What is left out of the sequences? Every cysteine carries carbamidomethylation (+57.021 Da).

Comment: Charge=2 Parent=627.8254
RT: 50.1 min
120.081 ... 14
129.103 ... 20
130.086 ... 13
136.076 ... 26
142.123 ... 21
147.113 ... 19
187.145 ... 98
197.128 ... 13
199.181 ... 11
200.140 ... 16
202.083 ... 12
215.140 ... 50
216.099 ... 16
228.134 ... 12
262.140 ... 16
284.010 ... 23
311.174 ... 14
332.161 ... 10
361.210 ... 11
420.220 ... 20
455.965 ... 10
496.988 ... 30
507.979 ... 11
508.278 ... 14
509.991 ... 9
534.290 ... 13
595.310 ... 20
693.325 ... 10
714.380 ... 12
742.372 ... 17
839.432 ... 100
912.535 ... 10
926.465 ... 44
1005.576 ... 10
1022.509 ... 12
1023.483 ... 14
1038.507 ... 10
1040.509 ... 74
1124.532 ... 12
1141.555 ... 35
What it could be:
1. ITNSPFSFVDK, high, 99%
Mods: none | Elemental formula: C58H87N13O18 | Theoretical neutral mass: 1253.6292 Da | Precursor mass error: +5.6 ppm | Protein: 5'-nucleotidase domain-containing protein 2 (NT5DC2, Q9H857) | Position in protein: 267-277 | Organism: Homo sapiens | Measured neutral mass: 1253.636 Da | Order not shown by the fragments: none
Peak annotations:
imm F 120.081
y1-H2O 129.103
y1-NH3 130.086
y1 147.113
a2 187.145
b2-H2O 197.128
int NS 202.083
b2 215.140
int TN 216.099
y2 262.140
b3-H2O 311.174
int SPF 332.161
y3 361.210
y7^2 420.220
y4 508.278
y5 595.310
int PFSFVD 693.325
y6 742.372
y7 839.432
y8 926.465
y9-NH3 1023.483
y9 1040.509
y10-NH3 1124.532
y10 1141.555

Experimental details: Sampled organism(s): Homo sapiens. The experiment used HCD for fragmentation.